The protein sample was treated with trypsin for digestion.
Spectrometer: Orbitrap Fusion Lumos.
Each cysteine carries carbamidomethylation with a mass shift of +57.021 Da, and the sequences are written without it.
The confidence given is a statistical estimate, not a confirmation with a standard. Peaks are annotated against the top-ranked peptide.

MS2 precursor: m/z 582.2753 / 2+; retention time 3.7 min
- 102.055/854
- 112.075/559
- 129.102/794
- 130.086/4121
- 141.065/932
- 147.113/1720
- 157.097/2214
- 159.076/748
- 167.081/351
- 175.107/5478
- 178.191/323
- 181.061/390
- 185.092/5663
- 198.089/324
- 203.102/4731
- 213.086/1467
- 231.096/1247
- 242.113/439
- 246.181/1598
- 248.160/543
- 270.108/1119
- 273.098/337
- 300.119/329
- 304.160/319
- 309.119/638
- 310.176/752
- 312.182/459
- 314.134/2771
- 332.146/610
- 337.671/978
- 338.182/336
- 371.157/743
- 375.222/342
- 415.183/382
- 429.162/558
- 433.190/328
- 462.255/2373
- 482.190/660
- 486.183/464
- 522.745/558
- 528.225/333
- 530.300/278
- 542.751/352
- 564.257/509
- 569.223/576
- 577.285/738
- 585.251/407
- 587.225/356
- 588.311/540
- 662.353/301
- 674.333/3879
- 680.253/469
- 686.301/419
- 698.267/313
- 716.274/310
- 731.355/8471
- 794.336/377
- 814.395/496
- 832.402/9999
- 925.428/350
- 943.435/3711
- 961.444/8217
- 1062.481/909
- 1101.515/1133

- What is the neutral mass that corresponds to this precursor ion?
  By the relation M = (m/z − 1.00728) × 2, M is 1162.536 Da.

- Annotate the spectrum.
  147.113 (y1+ +K) | 246.181 (y2+ +V) | 375.222 (y3+ +E) | 462.255 (y4+ +S) | 577.285 (y5+ +D) | 674.333 (y6+ +P) | 337.671 (y6++) | 731.355 (y7+ +G) | 832.402 (y8+ +T) | 961.444 (y9+ +E) | 203.102 (b2+ +TT) | 332.146 (b3+ +E) | 433.190 (b4+ +T) | 129.102 (y1-H2O+) | 130.086 (y1-NH3+) | 814.395 (y8-H2O+) | 943.435 (y9-H2O+) | 522.745 (y10-H2O++) | 185.092 (b2-H2O+) | 314.134 (b3-H2O+) | 415.183 (b4-H2O+) | 175.107 (a2+) | 141.065 (int. TG-H2O) | 159.076 (int. TG) | 213.086 (int. PD) | 231.096 (int. TE) | 270.108 (int. GPD) | 300.119 (int. PDS) | 371.157 (int. TGPD) | 429.162 (int. PDSE) | 102.055 (immonium E)

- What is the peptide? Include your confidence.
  {"TTETGPDSEVK": "very strong, 99%"}